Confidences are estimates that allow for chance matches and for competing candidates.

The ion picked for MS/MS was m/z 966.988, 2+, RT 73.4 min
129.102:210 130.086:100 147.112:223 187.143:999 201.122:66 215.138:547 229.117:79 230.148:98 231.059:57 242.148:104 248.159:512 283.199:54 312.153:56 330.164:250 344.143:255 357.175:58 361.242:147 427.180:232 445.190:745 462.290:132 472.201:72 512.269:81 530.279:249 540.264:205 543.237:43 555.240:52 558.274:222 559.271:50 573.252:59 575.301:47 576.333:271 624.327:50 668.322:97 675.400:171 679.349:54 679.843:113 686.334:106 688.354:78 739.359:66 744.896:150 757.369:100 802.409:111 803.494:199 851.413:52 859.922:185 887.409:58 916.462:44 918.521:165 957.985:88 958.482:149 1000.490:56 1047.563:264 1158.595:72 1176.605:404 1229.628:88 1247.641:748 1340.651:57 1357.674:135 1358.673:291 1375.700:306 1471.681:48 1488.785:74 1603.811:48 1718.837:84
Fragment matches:
y1 +K: 147.112
y2 +T: 248.159
y3 +L: 361.242
y4 +T: 462.290
y5 +N: 576.333
y6 +V: 675.400
y7 +K: 803.494
y8 +D: 918.521
y9 +E: 1047.563
y10 +E: 1176.605
y11 +A: 1247.641
y11^2: 624.327
y12 +Q: 1375.700
y12^2: 688.354
y13 +L: 1488.785
y13^2: 744.896
y14 +D: 1603.811
y14^2: 802.409
y15 +D: 1718.837
y15^2: 859.922
y16^2 +L: 916.462
b2 +TL: 215.138
b3 +D: 330.164
b4 +D: 445.190
b5 +L: 558.274
b6 +Q: 686.334
b7 +A: 757.369
b13: 1471.681
y1-18: 129.102
y1-17: 130.086
y2-18: 230.148
y10-18: 1158.595
y11-18: 1229.628
y12-17: 1358.673
y12-18^2: 679.349
y12-17^2: 679.843
y15-17^2: 851.413
b3-18: 312.153
b4-18: 427.180
b5-18: 540.264
b6-18: 668.322
b7-18: 739.359
a2: 187.143
a5: 530.279
p-18^2: 957.985
p-17^2: 958.482
internal LD-28: 201.122
internal LD: 229.117
internal DD: 231.059
internal LQ: 242.148
internal LDD: 344.143
internal DLQ: 357.175
internal DDLQ: 472.201
What it could be: {"TLDDLQAEEDKVNTLTK": "confident"}
Modified residues: none; Molecular formula: C81H137N21O33; Calculated monoisotopic mass: 1931.9688 Da; Matched intensity: 94%; Cleavages seen: 16 of 16; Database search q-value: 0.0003; Termini: one end was not made by the enzyme; Order not fixed by the main ion series: none

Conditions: The analysed material came from Mus musculus. The sample: strain: C57BL/6J; material: quadriceps muscle; extract: multiplexed kinase inhibitor bead enrichment. Enzyme: trypsin. Spectra were acquired by HCD fragmentation; the instrument was Q Exactive HF.